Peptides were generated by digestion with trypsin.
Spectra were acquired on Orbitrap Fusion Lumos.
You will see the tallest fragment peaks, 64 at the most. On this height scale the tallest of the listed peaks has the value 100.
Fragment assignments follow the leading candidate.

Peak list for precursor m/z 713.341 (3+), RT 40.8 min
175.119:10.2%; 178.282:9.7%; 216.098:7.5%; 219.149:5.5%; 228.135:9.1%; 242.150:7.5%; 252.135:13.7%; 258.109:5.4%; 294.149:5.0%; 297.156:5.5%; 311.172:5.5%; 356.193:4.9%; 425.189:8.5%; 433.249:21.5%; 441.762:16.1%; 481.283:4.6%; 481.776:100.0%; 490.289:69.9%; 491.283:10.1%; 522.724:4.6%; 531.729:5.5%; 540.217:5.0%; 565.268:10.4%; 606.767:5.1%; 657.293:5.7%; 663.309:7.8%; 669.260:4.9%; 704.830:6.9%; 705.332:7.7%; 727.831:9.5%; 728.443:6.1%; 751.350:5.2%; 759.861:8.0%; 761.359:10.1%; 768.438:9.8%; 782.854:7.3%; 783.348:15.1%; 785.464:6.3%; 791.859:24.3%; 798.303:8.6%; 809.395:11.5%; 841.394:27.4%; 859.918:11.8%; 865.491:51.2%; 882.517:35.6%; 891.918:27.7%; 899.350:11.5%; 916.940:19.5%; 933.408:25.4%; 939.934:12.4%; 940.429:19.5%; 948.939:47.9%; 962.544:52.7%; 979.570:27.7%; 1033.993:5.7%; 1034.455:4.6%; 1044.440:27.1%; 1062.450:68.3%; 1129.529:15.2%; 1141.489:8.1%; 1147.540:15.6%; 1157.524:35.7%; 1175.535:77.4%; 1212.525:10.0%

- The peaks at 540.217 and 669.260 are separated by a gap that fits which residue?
  Gap 129.043: glutamate (E), residue mass 129.043.

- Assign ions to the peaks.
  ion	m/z
y2	294.149
y3	425.189
y4	540.217
y5	669.260
y6	798.303
y7	899.350
y9	1141.489
y10	1212.525
y10^2+	606.767
y11^2+	663.309
y12^2+	727.831
y13^2+	791.859
y14^2+	841.394
y15^2+	891.918
y16^2+	948.939
y18^2+	1033.993
b3	242.150
b4	356.193
y13-CH4SO^2+	759.861
y13-H2O^2+	782.854
y13-NH3^2+	783.348
y14-CH4SO^2+	809.395
y15-CH4SO^2+	859.918
y16-CH4SO^2+	916.940
y16-H2O^2+	939.934
y16-NH3^2+	940.429

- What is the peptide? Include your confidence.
  AGINTVQELANKTEEDMM[Oxidation]K [very likely, 90%]; alternatively AGINTVQELANKTEEDM[Oxidation]MK [long shot, 10%]